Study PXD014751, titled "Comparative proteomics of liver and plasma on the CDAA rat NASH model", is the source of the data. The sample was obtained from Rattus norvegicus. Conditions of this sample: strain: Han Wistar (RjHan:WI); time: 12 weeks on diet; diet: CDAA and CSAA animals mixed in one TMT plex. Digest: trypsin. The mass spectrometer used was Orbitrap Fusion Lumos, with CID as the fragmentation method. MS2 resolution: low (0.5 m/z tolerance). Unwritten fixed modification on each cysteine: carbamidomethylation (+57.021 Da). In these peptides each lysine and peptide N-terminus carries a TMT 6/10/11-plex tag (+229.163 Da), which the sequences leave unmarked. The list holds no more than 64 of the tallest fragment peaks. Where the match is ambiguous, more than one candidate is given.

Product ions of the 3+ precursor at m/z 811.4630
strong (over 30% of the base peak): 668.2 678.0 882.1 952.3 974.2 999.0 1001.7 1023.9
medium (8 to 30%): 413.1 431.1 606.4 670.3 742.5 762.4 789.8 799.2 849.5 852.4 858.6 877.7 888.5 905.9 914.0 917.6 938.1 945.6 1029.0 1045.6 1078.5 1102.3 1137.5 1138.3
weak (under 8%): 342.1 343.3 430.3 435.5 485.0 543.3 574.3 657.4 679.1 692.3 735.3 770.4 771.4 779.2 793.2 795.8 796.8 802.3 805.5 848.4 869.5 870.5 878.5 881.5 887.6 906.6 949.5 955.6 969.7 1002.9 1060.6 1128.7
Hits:
  LSINPQKDETLETEK (confidence 99%)
Molecular formula: C98[13C]12H185N22[15N]3O35
Backbone bonds with an ion: 10 of 14
Protein: Alpha-centractin (Actr1a, P85515)
Position in protein: 224-238
Specificity: one end was not made by the enzyme
Order taken from the database: P5-D8, T13-E14
Labelled peaks: 606.4 -> y3; 735.3 -> y4; 848.4 -> y5; 949.5 -> y6; 1078.5 -> y7; 888.5 -> y11²⁺; 945.6 -> y12²⁺; 1001.7 -> y13²⁺; 1045.6 -> y14²⁺; 430.3 -> b2; 543.3 -> b3; 657.4 -> b4; 678.0 -> b8²⁺; 742.5 -> b9²⁺; 793.2 -> b10²⁺; 849.5 -> b11²⁺; 914.0 -> b12²⁺; 1029.0 -> b14²⁺